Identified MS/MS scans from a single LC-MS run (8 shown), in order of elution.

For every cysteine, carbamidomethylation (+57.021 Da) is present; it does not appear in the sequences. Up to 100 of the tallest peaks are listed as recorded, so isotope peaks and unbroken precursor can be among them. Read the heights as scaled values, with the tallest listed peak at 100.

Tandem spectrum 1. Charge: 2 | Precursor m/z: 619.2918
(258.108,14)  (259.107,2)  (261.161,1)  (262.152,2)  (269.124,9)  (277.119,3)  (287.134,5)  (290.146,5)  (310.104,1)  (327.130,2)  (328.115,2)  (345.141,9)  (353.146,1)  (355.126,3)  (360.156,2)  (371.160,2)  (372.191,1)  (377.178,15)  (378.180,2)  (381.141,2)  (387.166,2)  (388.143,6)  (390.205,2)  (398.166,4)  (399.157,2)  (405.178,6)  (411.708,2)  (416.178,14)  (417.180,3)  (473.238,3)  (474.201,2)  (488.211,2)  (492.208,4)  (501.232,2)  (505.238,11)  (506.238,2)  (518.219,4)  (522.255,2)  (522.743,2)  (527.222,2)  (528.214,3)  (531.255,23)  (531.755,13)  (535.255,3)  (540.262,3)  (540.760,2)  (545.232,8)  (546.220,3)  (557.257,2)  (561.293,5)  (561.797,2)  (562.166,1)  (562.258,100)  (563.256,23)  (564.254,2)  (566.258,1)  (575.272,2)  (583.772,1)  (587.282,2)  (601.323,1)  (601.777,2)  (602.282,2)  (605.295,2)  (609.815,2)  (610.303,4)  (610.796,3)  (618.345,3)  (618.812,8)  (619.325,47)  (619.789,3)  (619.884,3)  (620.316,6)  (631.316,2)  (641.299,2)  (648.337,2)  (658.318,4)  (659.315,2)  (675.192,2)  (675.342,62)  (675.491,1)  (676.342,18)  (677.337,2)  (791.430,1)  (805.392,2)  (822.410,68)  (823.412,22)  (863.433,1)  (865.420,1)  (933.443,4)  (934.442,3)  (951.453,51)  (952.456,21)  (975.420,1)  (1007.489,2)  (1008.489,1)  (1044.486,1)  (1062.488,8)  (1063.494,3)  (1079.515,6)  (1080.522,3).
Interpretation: ASQEFLGQSDR (0.99)
Mods: none
Theoretical neutral mass: 1236.5735 Da
Error: -3.6 ppm
Share of listed intensity explained: 78%
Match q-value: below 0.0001
Peak assignments:
ion	m/z
internal QE	258.108
internal EF-H2O	259.107
internal FL	261.161
b3-H2O	269.124
internal EF	277.119
b3	287.134
y2	290.146
internal SQE-H2O	327.130
internal SQE	345.141
internal EFL-H2O	372.191
y3	377.178
y3+i	378.180
internal QEF-H2O	387.166
internal GQSD	388.143
internal EFL	390.205
b4-H2O	398.166
internal QEF	405.178
y7^2	411.708
b4	416.178
b4+i	417.180
y4-NH3	488.211
internal SQEF	492.208
y4	505.238
y4+i	506.238
y9-H2O^2	531.255
y9-H2O^2+i	531.755
y9^2	540.262
y9^2+i	540.760
b5-H2O	545.232
b5-NH3	546.220
y5	562.258
y5+i	563.256
y10^2	583.772
b6-H2O	658.318
b6-H2O+i	659.315
y6	675.342
y6+i	676.342
y7-NH3	805.392
y7	822.410
y7+i	823.412
y8-H2O	933.443
y8-H2O+i	934.442
y8	951.453
y8+i	952.456
y9-NH3	1062.488
y9-NH3+i	1063.494
y9	1079.515
y9+i	1080.522

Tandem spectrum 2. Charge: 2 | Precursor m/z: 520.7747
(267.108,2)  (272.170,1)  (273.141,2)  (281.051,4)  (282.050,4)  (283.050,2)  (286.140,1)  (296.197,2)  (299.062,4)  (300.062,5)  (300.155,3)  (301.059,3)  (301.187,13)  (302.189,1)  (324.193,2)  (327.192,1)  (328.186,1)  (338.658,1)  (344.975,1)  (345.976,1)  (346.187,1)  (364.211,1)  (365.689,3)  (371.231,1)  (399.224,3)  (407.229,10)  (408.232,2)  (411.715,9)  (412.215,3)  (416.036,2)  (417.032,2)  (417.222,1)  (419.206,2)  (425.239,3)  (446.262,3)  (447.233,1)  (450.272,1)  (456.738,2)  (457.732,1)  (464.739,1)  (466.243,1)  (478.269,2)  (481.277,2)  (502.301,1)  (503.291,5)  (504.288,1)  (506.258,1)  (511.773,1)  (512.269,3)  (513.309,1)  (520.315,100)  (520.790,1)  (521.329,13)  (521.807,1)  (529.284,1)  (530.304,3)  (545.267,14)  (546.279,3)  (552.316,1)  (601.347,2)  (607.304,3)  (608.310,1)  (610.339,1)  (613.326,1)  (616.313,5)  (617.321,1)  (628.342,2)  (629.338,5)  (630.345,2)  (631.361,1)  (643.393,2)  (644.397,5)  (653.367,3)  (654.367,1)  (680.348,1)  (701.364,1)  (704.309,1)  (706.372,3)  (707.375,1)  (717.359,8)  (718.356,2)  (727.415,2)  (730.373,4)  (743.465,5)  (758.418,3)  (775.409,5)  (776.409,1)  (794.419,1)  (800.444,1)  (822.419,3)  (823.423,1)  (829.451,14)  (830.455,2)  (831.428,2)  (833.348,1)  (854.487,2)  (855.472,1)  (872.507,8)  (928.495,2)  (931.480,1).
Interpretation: [-17.0265]-QLVTAPM[+15.9949]PGK (0.99)
Mods: cyclisation to pyroglutamate on the N-terminus and oxidation on M7
Theoretical neutral mass: 1039.5372 Da
Error: -2.3 ppm
Share of listed intensity explained: 15%
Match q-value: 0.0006
Peak assignments:
ion	m/z
y5^2	273.141
a3	296.197
y3	301.187
y3+i	302.189
b3	324.193
b4-H2O	407.229
b4-H2O+i	408.232
b4	425.239
b5-H2O	478.269
y5-CH4SO	481.277
parent-H2O^2	511.773
y6-CH4SO	552.316
y6	616.313
y6+i	617.321
y7	717.359
y7+i	718.356
Another precursor seems to contribute: IVADILAGNR/2 at m/z 521.31, with b4 399.224, y4 417.222, y5 530.304, y6 643.393, y7 758.418, y8 829.451

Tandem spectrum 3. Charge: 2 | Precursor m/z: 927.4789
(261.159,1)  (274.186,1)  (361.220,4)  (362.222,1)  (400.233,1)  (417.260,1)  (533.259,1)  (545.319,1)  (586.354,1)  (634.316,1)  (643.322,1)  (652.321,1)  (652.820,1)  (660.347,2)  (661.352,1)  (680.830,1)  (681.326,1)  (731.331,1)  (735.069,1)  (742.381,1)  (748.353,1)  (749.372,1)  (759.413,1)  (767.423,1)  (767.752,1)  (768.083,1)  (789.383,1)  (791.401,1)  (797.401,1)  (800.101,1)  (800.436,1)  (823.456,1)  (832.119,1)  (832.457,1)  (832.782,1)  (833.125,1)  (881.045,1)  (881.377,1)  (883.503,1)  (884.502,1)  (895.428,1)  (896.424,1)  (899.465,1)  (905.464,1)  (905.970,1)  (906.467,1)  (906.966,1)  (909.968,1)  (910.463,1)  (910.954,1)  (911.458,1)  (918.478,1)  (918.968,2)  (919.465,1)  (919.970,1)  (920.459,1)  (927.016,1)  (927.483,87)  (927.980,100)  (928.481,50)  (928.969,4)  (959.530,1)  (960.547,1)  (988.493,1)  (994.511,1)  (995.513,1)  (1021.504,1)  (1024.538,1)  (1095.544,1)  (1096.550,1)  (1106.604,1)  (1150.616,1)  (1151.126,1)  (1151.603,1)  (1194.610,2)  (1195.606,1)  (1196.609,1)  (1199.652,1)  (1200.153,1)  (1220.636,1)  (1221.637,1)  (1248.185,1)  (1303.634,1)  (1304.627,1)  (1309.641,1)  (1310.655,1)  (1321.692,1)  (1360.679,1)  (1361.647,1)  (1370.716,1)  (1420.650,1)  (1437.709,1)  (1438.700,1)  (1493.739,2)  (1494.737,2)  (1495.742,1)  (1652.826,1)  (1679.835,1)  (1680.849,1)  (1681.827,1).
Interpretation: FLRQDVTVFNTGDSVR (0.99)
Mods: none
Theoretical neutral mass: 1852.9432 Da
Error: +0.0 ppm
Share of listed intensity explained: 93%
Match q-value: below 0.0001
Peak assignments:
ion	m/z
b2	261.159
y2	274.186
y3	361.220
y3+i	362.222
b3-NH3	400.233
b3	417.260
b4	545.319
y6	634.316
b5-NH3	643.322
b5	660.347
b5+i	661.352
y7-NH3	731.331
b6-NH3	742.381
y7	748.353
b6	759.413
y14^2	797.401
y8	895.428
y8+i	896.424
parent-H2O^2	918.478
parent-NH3^2	918.968
parent-NH3^2+i	919.465
parent-NH3^2+2i	919.970
parent^2	927.483
parent^2+i	927.980
parent^2+2i	928.481
b8	959.530
y10	1095.544
y10+i	1096.550
b9	1106.604
y11	1194.610
y11+i	1195.606
y11+2i	1196.609
b10	1220.636
b10+i	1221.637
y12	1309.641
y12+i	1310.655
b11	1321.692
y13	1437.709
y13+i	1438.700
b13	1493.739
b13+i	1494.737
b13+2i	1495.742
b15	1679.835
b15+i	1680.849

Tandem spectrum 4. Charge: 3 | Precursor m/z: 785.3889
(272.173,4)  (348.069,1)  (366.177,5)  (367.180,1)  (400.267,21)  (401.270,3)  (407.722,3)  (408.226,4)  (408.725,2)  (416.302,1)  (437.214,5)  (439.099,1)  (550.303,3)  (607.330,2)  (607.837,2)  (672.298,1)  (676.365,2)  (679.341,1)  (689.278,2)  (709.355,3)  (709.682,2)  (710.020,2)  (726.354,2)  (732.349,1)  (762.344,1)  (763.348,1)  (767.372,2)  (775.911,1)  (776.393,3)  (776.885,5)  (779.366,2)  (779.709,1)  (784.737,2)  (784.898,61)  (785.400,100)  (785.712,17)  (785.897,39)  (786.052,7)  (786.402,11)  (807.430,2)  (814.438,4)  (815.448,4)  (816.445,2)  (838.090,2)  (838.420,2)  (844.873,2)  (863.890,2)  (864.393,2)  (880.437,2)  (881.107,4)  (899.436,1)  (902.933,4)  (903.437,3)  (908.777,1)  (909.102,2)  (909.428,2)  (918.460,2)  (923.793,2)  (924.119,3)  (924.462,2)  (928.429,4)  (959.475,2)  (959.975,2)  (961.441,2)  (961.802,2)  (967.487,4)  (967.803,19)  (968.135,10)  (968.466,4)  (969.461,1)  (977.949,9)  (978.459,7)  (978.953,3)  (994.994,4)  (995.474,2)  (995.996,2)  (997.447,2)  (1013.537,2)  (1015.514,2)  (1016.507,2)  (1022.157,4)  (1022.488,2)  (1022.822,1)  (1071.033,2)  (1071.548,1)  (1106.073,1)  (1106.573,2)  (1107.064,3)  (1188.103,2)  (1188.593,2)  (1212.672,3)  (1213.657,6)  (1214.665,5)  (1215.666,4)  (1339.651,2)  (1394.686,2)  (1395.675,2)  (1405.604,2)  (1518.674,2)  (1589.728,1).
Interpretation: DLHALGQFDGTALYEHADPRK (0.99)
Mods: none
Theoretical neutral mass: 2353.1451 Da
Error: -0.1 ppm
Share of listed intensity explained: 16%
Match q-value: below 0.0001
Peak assignments:
ion	m/z
b3	366.177
b3+i	367.180
y3	400.267
y3+i	401.270
b4	437.214
b5	550.303
b6	607.330
y12^2	679.341
y19^3	709.355
y16^2	902.933
y16^2+i	903.437
y17^2	959.475
y17^2+i	959.975
b18^2	977.949
b18^2+i	978.459
b18^2+2i	978.953
y18^2	994.994
y8	1015.514
b13	1339.651

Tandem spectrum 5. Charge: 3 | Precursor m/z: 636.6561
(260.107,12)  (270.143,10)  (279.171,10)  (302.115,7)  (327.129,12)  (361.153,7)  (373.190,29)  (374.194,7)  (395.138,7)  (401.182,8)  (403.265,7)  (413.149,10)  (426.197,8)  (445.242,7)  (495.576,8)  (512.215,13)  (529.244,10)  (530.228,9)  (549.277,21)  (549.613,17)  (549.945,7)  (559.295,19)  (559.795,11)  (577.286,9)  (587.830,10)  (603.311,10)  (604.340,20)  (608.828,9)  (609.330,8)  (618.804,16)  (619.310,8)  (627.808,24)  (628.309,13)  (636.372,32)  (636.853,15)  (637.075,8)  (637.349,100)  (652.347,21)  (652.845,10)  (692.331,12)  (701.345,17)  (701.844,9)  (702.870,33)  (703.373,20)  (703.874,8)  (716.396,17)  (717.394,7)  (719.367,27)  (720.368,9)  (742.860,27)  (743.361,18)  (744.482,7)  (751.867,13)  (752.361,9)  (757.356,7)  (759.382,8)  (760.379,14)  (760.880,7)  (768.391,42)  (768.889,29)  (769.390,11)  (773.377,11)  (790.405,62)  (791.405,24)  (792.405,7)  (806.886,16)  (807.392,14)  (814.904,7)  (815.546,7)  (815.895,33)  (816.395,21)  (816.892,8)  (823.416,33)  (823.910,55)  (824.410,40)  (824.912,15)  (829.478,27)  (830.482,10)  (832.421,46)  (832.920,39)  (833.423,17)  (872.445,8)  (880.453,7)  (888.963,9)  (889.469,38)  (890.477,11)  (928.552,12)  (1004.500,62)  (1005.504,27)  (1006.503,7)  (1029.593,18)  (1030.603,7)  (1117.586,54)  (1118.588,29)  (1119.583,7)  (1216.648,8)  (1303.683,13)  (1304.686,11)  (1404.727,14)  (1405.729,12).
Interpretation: MIQMTSVLDVADNSGAKK (0.99)
Mods: none
Theoretical neutral mass: 1906.9492 Da
Error: -1.4 ppm
Share of listed intensity explained: 58%
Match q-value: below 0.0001
Peak assignments:
ion	m/z
internal QM	260.107
internal QMT	361.153
b3	373.190
b3+i	374.194
y4	403.265
y9^2	445.242
y11^2	559.295
y11^2+i	559.795
y6	604.340
y12^2	608.828
y12^2+i	609.330
y13^2	652.347
y13^2+i	652.845
y14^2	702.870
y14^2+i	703.373
y14^2+2i	703.874
y7	719.367
y7+i	720.368
y15-H2O^2	759.382
y15^2	768.391
y15^2+i	768.889
y15^2+2i	769.390
b7-H2O	773.377
y8	790.405
y8+i	791.405
y8+2i	792.405
y16-H2O^2	823.416
y16-NH3^2	823.910
y16-NH3^2+i	824.410
y16-NH3^2+2i	824.912
y16^2	832.421
y16^2+i	832.920
y16^2+2i	833.423
y9-NH3	872.445
y17-NH3^2	880.453
y17^2	888.963
y9	889.469
y9+i	890.477
y10	1004.500
y10+i	1005.504
y10+2i	1006.503
y11	1117.586
y11+i	1118.588
y11+2i	1119.583
y12	1216.648
y13	1303.683
y13+i	1304.686
y14	1404.727
y14+i	1405.729

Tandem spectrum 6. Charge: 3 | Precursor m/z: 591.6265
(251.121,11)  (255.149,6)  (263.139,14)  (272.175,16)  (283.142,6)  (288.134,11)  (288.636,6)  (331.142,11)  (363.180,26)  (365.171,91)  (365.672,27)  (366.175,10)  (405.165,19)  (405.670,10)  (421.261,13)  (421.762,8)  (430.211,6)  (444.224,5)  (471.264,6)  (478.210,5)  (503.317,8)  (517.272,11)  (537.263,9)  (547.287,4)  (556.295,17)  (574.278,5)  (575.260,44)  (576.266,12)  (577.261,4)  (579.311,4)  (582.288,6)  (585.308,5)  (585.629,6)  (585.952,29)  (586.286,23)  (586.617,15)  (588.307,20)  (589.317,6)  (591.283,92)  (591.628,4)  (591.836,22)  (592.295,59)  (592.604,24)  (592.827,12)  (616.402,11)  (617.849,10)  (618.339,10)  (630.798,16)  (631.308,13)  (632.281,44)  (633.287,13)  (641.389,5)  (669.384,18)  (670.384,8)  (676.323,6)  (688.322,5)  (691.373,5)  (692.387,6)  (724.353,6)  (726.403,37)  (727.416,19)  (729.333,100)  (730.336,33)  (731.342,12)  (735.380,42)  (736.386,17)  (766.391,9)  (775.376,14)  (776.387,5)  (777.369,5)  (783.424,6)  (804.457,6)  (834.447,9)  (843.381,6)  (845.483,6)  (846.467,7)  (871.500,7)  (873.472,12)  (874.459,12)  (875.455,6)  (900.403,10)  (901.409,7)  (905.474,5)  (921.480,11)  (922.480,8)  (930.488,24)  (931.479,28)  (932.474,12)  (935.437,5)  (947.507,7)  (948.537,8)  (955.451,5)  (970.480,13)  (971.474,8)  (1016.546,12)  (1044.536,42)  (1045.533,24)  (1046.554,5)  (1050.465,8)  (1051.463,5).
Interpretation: GRGWVLGFGNPGPDMGR (0.99)
Mods: none
Theoretical neutral mass: 1771.8577 Da
Error: +0.0 ppm
Share of listed intensity explained: 48%
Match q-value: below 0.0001
Peak assignments:
ion	m/z
y5^2	288.134
y5^2+i	288.636
y3	363.180
y7^2	365.171
y7^2+i	365.672
internal NPGP	366.175
y4	478.210
b5	556.295
y5	575.260
y5+i	576.266
parent-NH3^3	585.952
parent-NH3^3+i	586.286
parent-NH3^3+2i	586.617
parent^3	591.628
y6	632.281
y6+i	633.287
a6	641.389
b6	669.384
b6+i	670.384
b7	726.403
y7	729.333
y7+i	730.336
y7+2i	731.342
y8	843.381
a8	845.483
b8	873.472
y9	900.403
y9+i	901.409
b9	930.488
a10	1016.546
b10	1044.536
b10+i	1045.533

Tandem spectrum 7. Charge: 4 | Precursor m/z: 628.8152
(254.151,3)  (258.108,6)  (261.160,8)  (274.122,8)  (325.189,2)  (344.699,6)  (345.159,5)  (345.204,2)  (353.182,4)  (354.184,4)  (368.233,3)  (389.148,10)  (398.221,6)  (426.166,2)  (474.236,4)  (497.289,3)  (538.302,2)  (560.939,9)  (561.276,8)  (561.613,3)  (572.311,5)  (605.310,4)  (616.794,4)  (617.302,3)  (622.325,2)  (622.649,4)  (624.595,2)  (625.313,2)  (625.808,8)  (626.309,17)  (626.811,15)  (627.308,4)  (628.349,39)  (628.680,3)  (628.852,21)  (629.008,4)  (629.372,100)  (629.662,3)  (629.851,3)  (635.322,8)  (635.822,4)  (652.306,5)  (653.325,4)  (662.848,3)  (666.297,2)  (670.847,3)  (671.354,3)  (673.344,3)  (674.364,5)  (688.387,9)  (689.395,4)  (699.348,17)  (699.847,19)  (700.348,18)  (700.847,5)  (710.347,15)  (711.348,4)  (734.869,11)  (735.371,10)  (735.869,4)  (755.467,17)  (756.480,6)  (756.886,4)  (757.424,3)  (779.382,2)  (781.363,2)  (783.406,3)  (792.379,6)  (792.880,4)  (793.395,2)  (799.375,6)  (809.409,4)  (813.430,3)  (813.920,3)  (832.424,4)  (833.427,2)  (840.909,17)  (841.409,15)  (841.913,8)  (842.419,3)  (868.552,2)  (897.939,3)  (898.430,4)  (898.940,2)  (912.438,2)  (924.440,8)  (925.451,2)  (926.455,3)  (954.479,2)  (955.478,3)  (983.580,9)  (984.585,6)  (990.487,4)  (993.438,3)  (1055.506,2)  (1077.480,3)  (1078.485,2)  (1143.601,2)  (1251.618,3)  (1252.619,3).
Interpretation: FLLCALNPDAGASLEHDPYRPR (0.99)
Mods: only the fixed ones
Theoretical neutral mass: 2511.2329 Da
Error: -0.5 ppm
Share of listed intensity explained: 40%
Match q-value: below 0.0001
Peak assignments:
ion	m/z
b2	261.160
internal LNP	325.189
y5^2	344.699
internal LCA	345.159
y5^2+i	345.204
y15^3	560.939
y15^3+i	561.276
y15^3+2i	561.613
b5	605.310
y10-H2O^2	626.309
y10-H2O^2+i	626.811
y10-H2O^2+2i	627.308
y10^2	635.322
y10^2+i	635.822
y11^2	670.847
y5-NH3	671.354
y5	688.387
y5+i	689.395
y12^2	699.348
y12^2+i	699.847
y12^2+2i	700.348
y12^2+3i	700.847
y13^2	734.869
y13^2+i	735.371
y13^2+2i	735.869
y14^2	792.379
y14^2+i	792.880
b7	832.424
b7+i	833.427
y15^2	840.909
y15^2+i	841.409
y15^2+2i	841.913
y15^2+3i	842.419
y16^2	897.939
y17^2	954.479
y10-H2O	1251.618
y10-NH3	1252.619
Another precursor seems to contribute: EHGSIQFYDVGDYLSR/3 at m/z 629.30, with y4 538.302, b6 652.306, y5 653.325, y6 710.347, b7 799.375, y8 924.440

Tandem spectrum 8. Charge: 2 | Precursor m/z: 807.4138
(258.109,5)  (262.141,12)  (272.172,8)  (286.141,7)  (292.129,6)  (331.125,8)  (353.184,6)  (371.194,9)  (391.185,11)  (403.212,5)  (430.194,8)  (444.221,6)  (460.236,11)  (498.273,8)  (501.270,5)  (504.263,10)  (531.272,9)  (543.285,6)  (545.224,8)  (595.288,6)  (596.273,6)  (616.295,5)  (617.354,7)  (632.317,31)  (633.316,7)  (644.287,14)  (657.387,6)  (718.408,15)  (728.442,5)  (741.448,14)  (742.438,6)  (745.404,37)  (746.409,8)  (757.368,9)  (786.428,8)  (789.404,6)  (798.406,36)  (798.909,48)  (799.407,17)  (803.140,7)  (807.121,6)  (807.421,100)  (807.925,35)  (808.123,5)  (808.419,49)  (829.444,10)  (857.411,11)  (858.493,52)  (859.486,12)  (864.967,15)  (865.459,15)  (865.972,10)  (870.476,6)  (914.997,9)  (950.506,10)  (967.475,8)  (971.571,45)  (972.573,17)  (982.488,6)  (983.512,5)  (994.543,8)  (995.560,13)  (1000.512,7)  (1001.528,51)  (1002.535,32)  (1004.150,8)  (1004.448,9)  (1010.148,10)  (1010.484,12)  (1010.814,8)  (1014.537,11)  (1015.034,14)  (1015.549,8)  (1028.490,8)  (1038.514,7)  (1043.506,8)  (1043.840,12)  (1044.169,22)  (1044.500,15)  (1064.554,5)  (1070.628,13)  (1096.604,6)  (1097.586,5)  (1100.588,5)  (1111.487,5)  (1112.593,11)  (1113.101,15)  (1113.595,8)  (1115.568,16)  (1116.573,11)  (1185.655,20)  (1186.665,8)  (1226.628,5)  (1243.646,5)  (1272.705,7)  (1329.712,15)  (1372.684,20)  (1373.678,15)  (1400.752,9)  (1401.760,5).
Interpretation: QIEQNPWTLLEDK (0.99)
Mods: none
Theoretical neutral mass: 1612.8097 Da
Error: +2.1 ppm
Share of listed intensity explained: 37%
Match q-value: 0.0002
Peak assignments:
ion	m/z
y2	262.141
b3-H2O	353.184
b3	371.194
y3	391.185
y7-NH3^2	444.221
internal PWTL	498.273
y8^2	501.270
y4	504.263
b5-H2O	595.288
b5-NH3	596.273
y5	617.354
y6	718.408
parent-H2O^2	798.406
parent-NH3^2	798.909
parent-NH3^2+i	799.407
parent^2	807.421
parent^2+i	807.925
y8-H2O	983.512
y8	1001.528
y8+i	1002.535
y9-H2O	1097.586
y9	1115.568
y9+i	1116.573
y10-NH3	1226.628
y10	1243.646
y11	1372.684
y11+i	1373.678

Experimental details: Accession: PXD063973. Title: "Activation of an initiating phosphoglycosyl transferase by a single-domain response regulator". The specimen is from Myxococcus xanthus DK 1622. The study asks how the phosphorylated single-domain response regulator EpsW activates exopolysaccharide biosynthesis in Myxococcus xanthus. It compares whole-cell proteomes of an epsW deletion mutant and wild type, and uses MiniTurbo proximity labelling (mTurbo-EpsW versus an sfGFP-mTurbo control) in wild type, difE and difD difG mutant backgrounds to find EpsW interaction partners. The sample: strain: DK1622 background; material: cells. Protein digestion was performed with trypsin. The fragmentation method was HCD, and the measurements were made on Orbitrap Exploris 480.